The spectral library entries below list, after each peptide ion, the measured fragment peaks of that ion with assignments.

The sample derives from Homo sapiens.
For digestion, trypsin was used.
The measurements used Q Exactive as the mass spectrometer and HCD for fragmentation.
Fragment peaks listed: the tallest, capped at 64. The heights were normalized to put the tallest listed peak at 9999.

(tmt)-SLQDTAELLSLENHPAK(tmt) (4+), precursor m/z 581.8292
* 102.055 -> 563 = imm. E
* 110.072 -> 1067 = imm. H
* 120.081 -> 4436
* 136.076 -> 2614
* 156.077 -> 240
* 159.092 -> 475
* 169.134 -> 255
* 185.129 -> 302
* 191.118 -> 649
* 201.088 -> 212
* 201.124 -> 287
* 219.114 -> 225
* 230.170 -> 2499 = cleaved tag
* 265.119 -> 269
* 283.144 -> 939
* 301.207 -> 507
* 314.679 -> 949
* 317.203 -> 216 = b1
* 334.695 -> 325
* 343.256 -> 225
* 364.213 -> 493
* 375.275 -> 250
* 376.276 -> 5102 = y1
* 378.709 -> 227
* 402.253 -> 488
* 420.758 -> 629
* 430.289 -> 690 = b2
* 447.313 -> 670 = y2
* 458.284 -> 226
* 475.346 -> 224
* 487.312 -> 514
* 489.365 -> 329
* 503.303 -> 318
* 504.317 -> 240
* 505.319 -> 5175
* 519.305 -> 245 = y7^2+
* 529.321 -> 284
* 531.298 -> 4804
* 544.369 -> 2400 = y3
* 558.346 -> 532 = b3
* 562.815 -> 430 = y8^2+
* 619.360 -> 263 = y9^2+
* 628.351 -> 1562
* 640.389 -> 240
* 668.382 -> 4729
* 673.370 -> 904 = b4
* 699.424 -> 1728
* 709.411 -> 232
* 726.418 -> 432
* 727.419 -> 9999
* 756.407 -> 485 = b5-H2O
* 757.424 -> 325
* 774.419 -> 406 = b5
* 812.515 -> 328
* 815.451 -> 2326
* 827.479 -> 306
* 840.504 -> 1676
* 845.457 -> 435 = b6
* 886.488 -> 1866
* 911.541 -> 1850
* 913.537 -> 236
* 974.500 -> 731 = b7
* 999.571 -> 318
* 1058.611 -> 256
Probability: 99%

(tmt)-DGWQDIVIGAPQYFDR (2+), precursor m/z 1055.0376
* 110.072 -> 1321
* 112.088 -> 883 = imm. R-NH3
* 115.087 -> 721
* 120.081 -> 1594 = imm. F
* 136.076 -> 1267 = imm. Y
* 138.055 -> 2432
* 168.067 -> 706
* 175.120 -> 8483 = y1
* 188.161 -> 1009
* 204.088 -> 1394
* 226.119 -> 2707 = internal PQ
* 230.171 -> 9904 = cleaved tag
* 273.215 -> 1050
* 315.260 -> 1426
* 329.240 -> 720
* 343.255 -> 2542
* 345.198 -> 4487 = b1
* 376.277 -> 2895
* 389.182 -> 1092 = internal PQY
* 402.221 -> 2103 = b2
* 471.313 -> 1531
* 489.364 -> 1045
* 560.306 -> 2667 = a3
* 568.322 -> 908
* 588.302 -> 2032 = b3
* 603.841 -> 1189
* 688.366 -> 689 = a4
* 713.446 -> 1436
* 716.359 -> 1669 = b4
* 767.425 -> 804
* 808.373 -> 950 = y6-NH3
* 825.396 -> 2820 = y6
* 831.386 -> 9999 = b5
* 876.507 -> 1041
* 944.470 -> 4321 = b6
* 953.451 -> 3148 = y8
* 995.033 -> 1535
* 1038.616 -> 695
* 1043.543 -> 4662 = b7
* 1044.532 -> 1603
* 1046.540 -> 1324
* 1066.533 -> 2657 = y9
* 1090.602 -> 1468
* 1091.591 -> 679
* 1129.536 -> 738
* 1156.630 -> 1591 = b8
* 1157.605 -> 896
* 1165.602 -> 3113 = y10
* 1173.562 -> 5057
* 1175.581 -> 1443
* 1213.646 -> 1197 = b9
* 1278.691 -> 3901 = y11
* 1280.663 -> 709
* 1284.678 -> 1564 = b10
* 1393.719 -> 1252 = y12
* 1394.721 -> 1316 = y12 isotope
* 1504.732 -> 888 = y13-NH3
* 1521.768 -> 1128 = y13
* 1764.884 -> 1569 = y15
* 1765.894 -> 2328 = y15 isotope
* 1951.939 -> 995
* 1952.954 -> 2006
* 1954.939 -> 1494
* 1955.902 -> 699
Probability: 99%

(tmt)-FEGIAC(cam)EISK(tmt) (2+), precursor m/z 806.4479
* 120.081 -> 229 = imm. F
* 173.151 -> 264
* 175.119 -> 280
* 175.157 -> 299
* 176.160 -> 381
* 186.153 -> 163
* 188.160 -> 428
* 229.168 -> 201
* 230.171 -> 5156 = cleaved tag
* 287.193 -> 160
* 303.224 -> 384
* 305.162 -> 169
* 316.204 -> 282
* 331.218 -> 780
* 343.255 -> 297
* 349.246 -> 408 = a1
* 376.277 -> 1535 = y1
* 377.239 -> 713 = b1
* 385.155 -> 291
* 442.324 -> 193
* 450.292 -> 169
* 463.309 -> 749 = y2
* 472.328 -> 330
* 473.330 -> 9999
* 478.288 -> 529 = a2
* 506.282 -> 729 = b2
* 563.304 -> 855 = b3
* 576.393 -> 508 = y3
* 588.358 -> 232
* 593.314 -> 2330
* 624.354 -> 167
* 648.395 -> 503 = a4
* 662.334 -> 181
* 676.388 -> 745 = b4
* 677.341 -> 234
* 680.347 -> 1446
* 705.436 -> 279 = y4
* 719.403 -> 292
* 747.424 -> 570 = b5
* 748.412 -> 188
* 765.435 -> 793
* 775.412 -> 350
* 793.430 -> 1282
* 797.441 -> 317 = prec-H2O^2+
* 818.458 -> 212
* 865.470 -> 459 = y5
* 892.500 -> 961
* 907.459 -> 295 = b6
* 936.502 -> 695 = y6
* 1008.497 -> 164
* 1018.583 -> 214
* 1023.536 -> 320
* 1024.524 -> 175
* 1036.498 -> 689 = b7
* 1106.606 -> 452 = y8
* 1138.569 -> 2527
* 1149.579 -> 388 = b8
* 1235.653 -> 314 = y9
* 1236.638 -> 298
* 1237.617 -> 184
* 1382.727 -> 291
* 1383.710 -> 162
* 1453.762 -> 602
* 1454.758 -> 1128
Probability: 99%

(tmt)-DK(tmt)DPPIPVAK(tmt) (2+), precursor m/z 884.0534
* 105.620 -> 163
* 105.628 -> 319
* 105.739 -> 108
* 176.160 -> 220
* 204.368 -> 187
* 212.447 -> 153
* 220.069 -> 193
* 229.170 -> 185
* 230.171 -> 2695 = cleaved tag
* 248.180 -> 290
* 308.197 -> 237 = internal PPI
* 345.198 -> 322 = b1
* 376.276 -> 1338 = y1
* 409.245 -> 514
* 433.296 -> 176
* 447.314 -> 1246 = y2
* 473.292 -> 894 = internal K(tmt)D
* 475.816 -> 220 = y7^2+
* 504.320 -> 186 = internal PPIPV
* 562.842 -> 428 = b6^2+
* 575.355 -> 196 = internal PPIPVA
* 643.435 -> 4697 = y4
* 659.357 -> 183
* 660.353 -> 490
* 662.363 -> 261
* 674.469 -> 140
* 702.457 -> 585 = b2
* 711.959 -> 698 = y9^2+
* 719.476 -> 290
* 745.499 -> 649
* 756.520 -> 159 = y5
* 775.089 -> 212
* 792.488 -> 213
* 793.501 -> 552
* 794.492 -> 255
* 796.492 -> 274
* 799.467 -> 204 = b3-H2O
* 805.479 -> 243
* 816.480 -> 828
* 817.484 -> 9999 = b3
* 853.576 -> 451 = y6
* 875.540 -> 212 = prec-NH3^2+
* 914.534 -> 107 = b4
* 949.618 -> 264
* 950.626 -> 6601 = y7
* 1096.682 -> 509 = a6
* 1097.666 -> 269
* 1124.671 -> 1037 = b6
* 1320.774 -> 187
* 1391.804 -> 204
* 1537.946 -> 148
* 1608.935 -> 254
* 1609.986 -> 937
* 1612.957 -> 312
* 1613.926 -> 206
Probability: 99%

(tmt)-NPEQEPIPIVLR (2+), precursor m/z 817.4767
* 102.055 -> 747 = imm. E
* 110.072 -> 977
* 120.081 -> 1265
* 136.076 -> 867
* 173.150 -> 775
* 175.119 -> 3240 = y1
* 175.156 -> 814
* 183.149 -> 1153
* 186.154 -> 538
* 188.159 -> 802
* 200.102 -> 580
* 211.144 -> 1008
* 229.168 -> 545
* 230.170 -> 9999 = cleaved tag
* 271.142 -> 729
* 310.213 -> 700 = internal PIV
* 315.261 -> 512
* 316.219 -> 1821 = a1
* 329.128 -> 1746
* 329.237 -> 724
* 344.213 -> 5608 = b1
* 345.226 -> 813
* 357.122 -> 2681
* 376.276 -> 2867
* 392.271 -> 2348
* 414.144 -> 8073
* 416.144 -> 505
* 470.761 -> 536
* 473.328 -> 1180
* 485.181 -> 9928
* 487.180 -> 564
* 521.309 -> 590
* 556.218 -> 8837
* 570.309 -> 1085 = b3
* 578.334 -> 2408
* 597.408 -> 1033 = y5
* 627.253 -> 3622
* 635.357 -> 7053
* 698.368 -> 895 = b4
* 740.340 -> 627
* 748.440 -> 1462
* 784.433 -> 594
* 785.435 -> 826
* 799.418 -> 502 = a5
* 805.460 -> 5908
* 807.557 -> 2633
* 808.968 -> 1000 = prec-NH3^2+
* 809.460 -> 863
* 827.408 -> 2138 = b5
* 876.499 -> 6159
* 878.531 -> 638
* 935.378 -> 753
* 936.588 -> 604 = y8
* 989.587 -> 2057
* 1009.551 -> 543 = a7
* 1037.550 -> 1718 = b7
* 1060.622 -> 1478
* 1064.646 -> 1126 = y9
* 1131.659 -> 758
* 1290.742 -> 4206 = y11
* 1404.787 -> 656
* 1475.818 -> 1286
* 1476.822 -> 2012
* 1477.823 -> 2373
Probability: 99%

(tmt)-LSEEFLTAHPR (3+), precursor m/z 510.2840
* 102.055 -> 2192 = imm. E
* 110.072 -> 7480 = imm. H
* 120.081 -> 8012 = imm. F
* 136.076 -> 2470
* 156.077 -> 4243
* 173.129 -> 1567
* 173.150 -> 1016
* 175.119 -> 1889 = y1
* 175.156 -> 861
* 199.108 -> 1269
* 227.101 -> 1428
* 230.171 -> 9999 = cleaved tag
* 255.146 -> 1153 = y2-NH3
* 272.172 -> 2452 = y2
* 283.168 -> 2257
* 297.166 -> 2280
* 310.150 -> 884 = internal TAH
* 315.259 -> 702 = a1
* 329.238 -> 750
* 339.234 -> 2158
* 343.255 -> 1880 = b1
* 356.145 -> 1517
* 361.687 -> 2138
* 362.189 -> 3186
* 367.230 -> 9745
* 376.276 -> 9564
* 409.231 -> 1048 = y3
* 428.307 -> 742
* 430.287 -> 989 = b2
* 433.300 -> 1046
* 447.312 -> 835
* 453.241 -> 1380
* 473.330 -> 2251
* 478.312 -> 771
* 480.268 -> 1676 = y4
* 489.360 -> 5727
* 496.252 -> 738
* 531.339 -> 737 = a3
* 543.335 -> 1082
* 544.338 -> 1700
* 545.341 -> 1802
* 546.337 -> 992
* 559.330 -> 2551 = b3
* 581.317 -> 4126 = y5
* 593.322 -> 1261
* 600.353 -> 810
* 602.444 -> 1446
* 657.423 -> 884
* 658.425 -> 1532
* 660.371 -> 1575
* 688.372 -> 6308 = b4
* 689.476 -> 1218
* 690.477 -> 2167
* 694.392 -> 1428
* 722.364 -> 1642
* 723.373 -> 2385
* 785.460 -> 1153
* 789.467 -> 712
* 790.459 -> 862
* 791.469 -> 1120
* 807.449 -> 1088 = a5
* 835.443 -> 2423 = b5
* 862.510 -> 719
* 905.466 -> 705
Probability: 99%